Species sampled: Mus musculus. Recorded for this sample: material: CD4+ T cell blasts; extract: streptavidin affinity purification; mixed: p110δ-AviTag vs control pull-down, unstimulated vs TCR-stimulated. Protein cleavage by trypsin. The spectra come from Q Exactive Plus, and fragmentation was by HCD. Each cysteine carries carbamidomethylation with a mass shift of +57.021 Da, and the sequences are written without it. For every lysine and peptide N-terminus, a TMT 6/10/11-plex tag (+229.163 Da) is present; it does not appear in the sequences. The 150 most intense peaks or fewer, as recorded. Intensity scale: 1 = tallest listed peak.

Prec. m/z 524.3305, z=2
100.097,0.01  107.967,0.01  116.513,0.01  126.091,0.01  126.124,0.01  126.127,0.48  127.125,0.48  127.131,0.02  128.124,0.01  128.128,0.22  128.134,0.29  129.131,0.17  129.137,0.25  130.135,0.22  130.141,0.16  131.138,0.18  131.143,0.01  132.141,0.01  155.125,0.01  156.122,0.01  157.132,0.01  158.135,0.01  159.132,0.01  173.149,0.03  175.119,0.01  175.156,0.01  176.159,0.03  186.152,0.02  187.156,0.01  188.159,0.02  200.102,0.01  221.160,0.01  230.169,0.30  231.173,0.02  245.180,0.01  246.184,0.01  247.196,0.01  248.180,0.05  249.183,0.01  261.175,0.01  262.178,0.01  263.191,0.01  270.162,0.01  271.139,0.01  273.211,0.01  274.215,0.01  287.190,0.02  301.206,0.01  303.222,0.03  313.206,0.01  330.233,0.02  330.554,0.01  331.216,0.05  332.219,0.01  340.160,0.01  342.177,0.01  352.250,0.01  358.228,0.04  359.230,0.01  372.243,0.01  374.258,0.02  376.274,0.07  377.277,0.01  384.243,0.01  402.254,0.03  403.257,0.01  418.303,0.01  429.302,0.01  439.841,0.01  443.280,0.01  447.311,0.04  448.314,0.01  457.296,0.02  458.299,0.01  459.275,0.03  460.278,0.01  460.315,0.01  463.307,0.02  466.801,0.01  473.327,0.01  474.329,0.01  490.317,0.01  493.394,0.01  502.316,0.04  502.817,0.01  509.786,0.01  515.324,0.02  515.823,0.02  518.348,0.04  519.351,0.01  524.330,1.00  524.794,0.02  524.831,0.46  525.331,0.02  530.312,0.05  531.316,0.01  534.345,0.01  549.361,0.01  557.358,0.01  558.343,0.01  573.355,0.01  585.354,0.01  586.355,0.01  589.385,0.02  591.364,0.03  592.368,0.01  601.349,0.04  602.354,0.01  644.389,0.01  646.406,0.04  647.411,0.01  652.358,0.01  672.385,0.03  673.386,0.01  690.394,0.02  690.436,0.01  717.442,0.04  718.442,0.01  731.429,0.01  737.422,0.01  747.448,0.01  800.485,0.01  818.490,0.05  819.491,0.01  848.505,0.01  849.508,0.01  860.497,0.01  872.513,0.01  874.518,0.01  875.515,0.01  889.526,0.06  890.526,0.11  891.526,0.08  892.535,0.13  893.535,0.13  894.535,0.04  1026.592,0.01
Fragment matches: y1 +K = 376.274, y2 +A = 447.311, y3 +A = 518.348, y4 +A = 589.385, y5 +G = 646.406, y6 +A = 717.442, b1 +T = 331.216, b2 +A = 402.254, b3 +G = 459.275, b4 +A = 530.312, b5 +A = 601.349, b6 +A = 672.385, y2-H2O = 429.302, b2-H2O = 384.243, a1 = 303.222, a2 = 374.258, a4 = 502.316, a5 = 573.355, a6 = 644.389, parent-H2O++ = 515.324, parent++ = 524.330, int. AGA = 200.102, int. AGAA = 271.139, cleaved tag = 230.169, tag reporter = 126.124, tag reporter = 126.127, tag reporter = 127.125, tag reporter = 127.131, tag reporter = 128.124, tag reporter = 128.128, tag reporter = 128.134, tag reporter = 129.131, tag reporter = 129.137, tag reporter = 130.135, tag reporter = 130.141, tag reporter = 131.138, tag reporter = 131.143, tag reporter isotope = 132.141, cleaved tag isotope = 231.173, b1 isotope = 332.219, y1 isotope = 377.277, b2 isotope = 403.257, y2 isotope = 448.314, b3 isotope = 460.278, parent-H2O++ isotope = 515.823, y3 isotope = 519.351, parent++ isotope = 524.831, parent++ 2nd isotope = 525.331, b4 isotope = 531.316, b5 isotope = 602.354, y5 isotope = 647.411, b6 isotope = 673.386, y6 isotope = 718.442
Putative IDs: {"TAGAAAK": 0.99}
Share of listed intensity explained: 80%
Bonds covered: 6 of 6
Observed mass: 1046.646 Da
Order taken from the database: none